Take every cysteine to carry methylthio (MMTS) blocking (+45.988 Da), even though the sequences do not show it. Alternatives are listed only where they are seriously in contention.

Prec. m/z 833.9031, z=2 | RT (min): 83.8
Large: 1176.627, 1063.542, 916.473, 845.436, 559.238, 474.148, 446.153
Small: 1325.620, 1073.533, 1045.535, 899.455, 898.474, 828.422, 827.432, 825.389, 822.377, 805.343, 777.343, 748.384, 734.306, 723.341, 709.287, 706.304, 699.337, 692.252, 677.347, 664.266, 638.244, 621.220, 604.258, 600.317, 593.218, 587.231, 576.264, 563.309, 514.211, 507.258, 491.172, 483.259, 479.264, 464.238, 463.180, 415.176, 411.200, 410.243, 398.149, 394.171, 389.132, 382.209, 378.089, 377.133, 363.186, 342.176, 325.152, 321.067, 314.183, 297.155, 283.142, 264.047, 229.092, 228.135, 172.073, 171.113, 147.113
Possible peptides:
1. LGGNCIFAPANVTSEK (99%)
Modifications: only the fixed ones; Formula: C71H115N19O23S2; Theoretical neutral mass: 1665.7855 Da; Error: +3.7 ppm; Intensity explained: 79%; Backbone bonds with an ion: 13 of 15; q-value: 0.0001; Source protein: 3-hydroxyacyl-CoA dehydrogenase type-2 (Hsd17b10, O70351); Order not shown by the fragments: L1-G2, S14-E15
What each peak is: 147.113 y1; 171.113 b2; 172.073 internal GN; 228.135 b3; 229.092 internal GGN; 264.047 internal NC; 283.142 internal PAN; 314.183 a4; 321.067 internal GNC; 325.152 b4-NH3; 342.176 b4; 363.186 y3; 377.133 internal NCI; 378.089 internal GGNC; 382.209 internal PANV; 463.180 a5; 464.238 y4; 474.148 b5-NH3; 483.259 internal PANVT; 491.172 b5; 563.309 y5; 576.264 a6; 587.231 b6-NH3; 604.258 b6; 677.347 y6; 734.306 b7-NH3; 748.384 y7; 805.343 b8-NH3; 825.389 parent-NH3++; 827.432 y8-H2O; 845.436 y8; 899.455 y9-NH3; 916.473 y9; 1045.535 y10-H2O; 1063.542 y10; 1176.627 y11; 1325.620 y12

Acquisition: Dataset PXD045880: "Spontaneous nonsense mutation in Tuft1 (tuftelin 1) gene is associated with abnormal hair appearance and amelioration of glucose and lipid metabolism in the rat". Source organism: Rattus norvegicus. The sample: strain: BXH6 recombinant inbred; material: liver; genotype: wild type. The sample was digested using trypsin. Spectra were acquired by HCD fragmentation; the instrument was Orbitrap Exploris 480.